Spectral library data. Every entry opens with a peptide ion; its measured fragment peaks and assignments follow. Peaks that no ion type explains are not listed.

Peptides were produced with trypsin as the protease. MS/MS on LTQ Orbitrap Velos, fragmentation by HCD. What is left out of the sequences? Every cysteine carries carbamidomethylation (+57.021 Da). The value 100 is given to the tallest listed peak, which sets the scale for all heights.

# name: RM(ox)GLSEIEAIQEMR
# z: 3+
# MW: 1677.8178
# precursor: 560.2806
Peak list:
157.134 / 8 = internal AI-CO
175.119 / 36 = y1
185.129 / 7 = internal AI
201.123 / 17 = internal LS
215.138 / 13 = internal EI-CO
243.133 / 11 = internal EI
306.159 / 35 = y2
345.662 / 9 = b6++
435.202 / 29 = y3
546.231 / 10 = y4-NH3
563.261 / 76 = y4
626.326 / 33 = b6-CH4SO
676.346 / 54 = y5
690.325 / 100 = b6
739.414 / 9 = b7-CH4SO
747.381 / 58 = y6
803.412 / 34 = b7
858.408 / 11 = y7-H2O
876.422 / 47 = y7
932.459 / 16 = b8
939.488 / 13 = b9-CH4SO
1003.489 / 28 = b9
Certainty: almost certain

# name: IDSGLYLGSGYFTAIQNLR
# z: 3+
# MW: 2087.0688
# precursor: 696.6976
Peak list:
175.119 / 25 = y1
242.151 / 18 = internal IQ
373.172 / 23 = b4
402.249 / 22 = y3
530.305 / 88 = y4
643.388 / 100 = y5
649.320 / 38 = b6
714.425 / 49 = y6
815.475 / 95 = y7
962.534 / 36 = y8
Certainty: almost certain

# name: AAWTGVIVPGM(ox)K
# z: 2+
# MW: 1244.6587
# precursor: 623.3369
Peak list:
115.086 / 4 = a2
129.102 / 5 = y1-H2O
130.086 / 2 = y1-NH3
143.081 / 6 = b2
147.113 / 3 = y1
159.092 / 62 = imm(W)
197.128 / 2 = internal VP
230.151 / 2 = y2-CH4SO
258.123 / 3 = internal AW
260.140 / 6 = internal WT-CO
270.182 / 3 = internal GVI
288.134 / 10 = internal WT
294.149 / 2 = y2
302.117 / 5 = internal PGM(ox)
327.146 / 3 = internal WTG-H2O
329.161 / 8 = b3
341.161 / 2 = internal AWT-H2O
345.154 / 2 = internal WTG
351.169 / 3 = y3
359.170 / 2 = internal AWT
371.229 / 2 = internal TGVI
384.224 / 41 = y4-CH4SO
400.219 / 4 = y8-NH3++
412.199 / 2 = b4-H2O
430.210 / 12 = b4
444.221 / 2 = internal WTGV
448.223 / 100 = y4
450.256 / 2 = y9-H2O++
469.221 / 4 = b5-H2O
483.294 / 6 = y5-CH4SO
487.231 / 2 = b5
543.295 / 4 = y10-H2O++
547.291 / 18 = y5
558.304 / 3 = a6
568.286 / 5 = b6-H2O
586.300 / 6 = b6
596.377 / 7 = y6-CH4SO
660.375 / 21 = y6
681.374 / 2 = b7-H2O
695.441 / 3 = y7-CH4SO
699.380 / 3 = b7
752.465 / 15 = y8-CH4SO
759.442 / 6 = y7
780.441 / 2 = b8-H2O
816.464 / 25 = y8
853.514 / 8 = y9-CH4SO
917.510 / 14 = y9
Certainty: almost certain